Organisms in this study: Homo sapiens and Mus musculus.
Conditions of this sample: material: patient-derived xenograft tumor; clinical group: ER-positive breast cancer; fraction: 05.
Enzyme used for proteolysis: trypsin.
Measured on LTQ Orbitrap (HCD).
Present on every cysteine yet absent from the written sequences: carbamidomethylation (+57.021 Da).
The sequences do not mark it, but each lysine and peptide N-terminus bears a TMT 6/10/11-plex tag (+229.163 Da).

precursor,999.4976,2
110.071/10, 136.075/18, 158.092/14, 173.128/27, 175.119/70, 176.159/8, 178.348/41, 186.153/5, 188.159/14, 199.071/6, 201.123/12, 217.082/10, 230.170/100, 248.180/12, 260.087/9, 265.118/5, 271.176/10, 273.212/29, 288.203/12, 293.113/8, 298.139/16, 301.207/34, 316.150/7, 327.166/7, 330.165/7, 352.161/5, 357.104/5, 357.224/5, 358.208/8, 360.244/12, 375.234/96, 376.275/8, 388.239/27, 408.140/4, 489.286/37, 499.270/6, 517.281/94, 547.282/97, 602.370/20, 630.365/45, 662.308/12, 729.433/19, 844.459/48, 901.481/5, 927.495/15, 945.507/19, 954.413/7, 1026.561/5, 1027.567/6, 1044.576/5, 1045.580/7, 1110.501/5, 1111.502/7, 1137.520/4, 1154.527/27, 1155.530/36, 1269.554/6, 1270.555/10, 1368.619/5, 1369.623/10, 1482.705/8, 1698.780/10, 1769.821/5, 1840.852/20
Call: ASEIVDTVYEDGDSIR (99%)
PTMs: only the fixed ones
Formula: C82[13C]4H137N20[15N]O33
Intensity explained: 84%
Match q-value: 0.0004
Peptide ends: one end was not made by the enzyme
Order taken from the database: Y9-E10, G12-D13
Fragment matches: 175.119: y1 | 288.203: y2 | 375.234: y3 | 547.282: y5 | 662.308: y6 | 954.413: y8 | 1154.527: y10 | 1269.554: y11 | 1368.619: y12 | 301.207: b1 | 388.239: b2 | 517.281: b3 | 630.365: b4 | 729.433: b5 | 844.459: b6 | 945.507: b7 | 1044.576: b8 | 158.092: y1-NH3 | 271.176: y2-NH3 | 357.224: y3-H2O | 358.208: y3-NH3 | 499.270: b3-H2O | 927.495: b7-H2O | 1026.561: b8-H2O | 273.212: a1 | 360.244: a2 | 489.286: a3 | 602.370: a4 | 173.128: internal-TV-CO | 199.071: internal-SE-H2O | 201.123: internal-TV | 217.082: internal-SE | 260.087: internal-GDS | 265.118: internal-YE-CO | 293.113: internal-YE | 298.139: internal-VDT-H2O | 316.150: internal-VDT | 330.165: internal-SEI | 408.140: internal-YED | 136.075: Y immonium | 230.170: whole tag | 1027.567: b8-H2O iso1 | 1155.530: y10 iso1